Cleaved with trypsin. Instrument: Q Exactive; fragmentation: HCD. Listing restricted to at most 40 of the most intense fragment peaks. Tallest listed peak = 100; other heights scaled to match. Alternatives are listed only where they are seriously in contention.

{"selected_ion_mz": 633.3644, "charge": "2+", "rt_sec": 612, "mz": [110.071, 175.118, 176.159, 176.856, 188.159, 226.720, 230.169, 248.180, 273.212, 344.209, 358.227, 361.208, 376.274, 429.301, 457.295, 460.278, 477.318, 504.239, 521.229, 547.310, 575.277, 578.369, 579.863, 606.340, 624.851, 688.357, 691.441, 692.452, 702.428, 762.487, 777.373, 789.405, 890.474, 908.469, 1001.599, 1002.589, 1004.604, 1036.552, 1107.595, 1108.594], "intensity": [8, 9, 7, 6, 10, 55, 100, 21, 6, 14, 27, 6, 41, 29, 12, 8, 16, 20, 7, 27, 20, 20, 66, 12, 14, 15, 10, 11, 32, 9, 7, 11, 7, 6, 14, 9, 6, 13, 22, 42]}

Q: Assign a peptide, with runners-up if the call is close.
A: [TMT6plex]-NC[Carbamidomethyl]ALTTK[TMT6plex]
Posterior probability: 0.99

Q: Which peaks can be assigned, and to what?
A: 230.169 [intact tag], 344.209 [b1], 376.274 [y1], 477.318 [y2], 504.239 [b2], 575.277 [b3], 578.369 [y3], 624.851 [parent-NH3 2+], 688.357 [b4], 691.441 [y4], 762.487 [y5], 789.405 [b5]

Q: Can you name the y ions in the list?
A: y1, y2, y3, y4 and y5.